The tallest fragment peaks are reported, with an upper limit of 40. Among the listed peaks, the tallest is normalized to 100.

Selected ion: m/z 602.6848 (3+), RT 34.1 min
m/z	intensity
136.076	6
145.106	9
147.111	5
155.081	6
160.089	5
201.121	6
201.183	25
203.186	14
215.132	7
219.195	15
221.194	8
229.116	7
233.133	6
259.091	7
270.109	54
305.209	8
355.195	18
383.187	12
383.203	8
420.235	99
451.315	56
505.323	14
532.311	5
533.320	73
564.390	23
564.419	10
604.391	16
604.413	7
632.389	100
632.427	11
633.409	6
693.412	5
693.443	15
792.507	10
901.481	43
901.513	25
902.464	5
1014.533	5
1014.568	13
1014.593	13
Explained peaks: y1 +K(itraq8) at 451.32 | y2 +L at 564.39 | y3 +E at 693.44 | y4 +V at 792.51 | b1 +(itraq8)-D at 420.24 | b2 +L at 533.32 | b3 +V at 632.39 | b6 +PGD at 901.48 | b7 +I at 1014.57 | a2 at 505.32 | a3 at 604.39 | PG internal at 155.08 | DI-28 internal at 201.12 | DI internal at 229.12 | PGD internal at 270.11 | PGDI internal at 383.19 | cleaved tag at 305.21
Suggested sequence: (itraq8)-DLVPGDIVELK(itraq8)
Posterior probability: 0.99
Mods: an iTRAQ 8-plex tag on the N-terminus and an iTRAQ 8-plex tag on K11; Mass error: -24.0 ppm; Intensity explained: 71%; Backbone bonds with an ion: 8 of 10; Observed mass: 1805.033 Da; Order not fixed by the main ion series: P4-D6

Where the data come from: Sampled organism(s): Arachis hypogaea. Recorded for this sample: run type: fraction series; material: shell; extract: high-pH reversed-phase peptide fraction; itraq channels: mixed treatment conditions. The protease here was trypsin. Acquisition was done on TripleTOF 5600.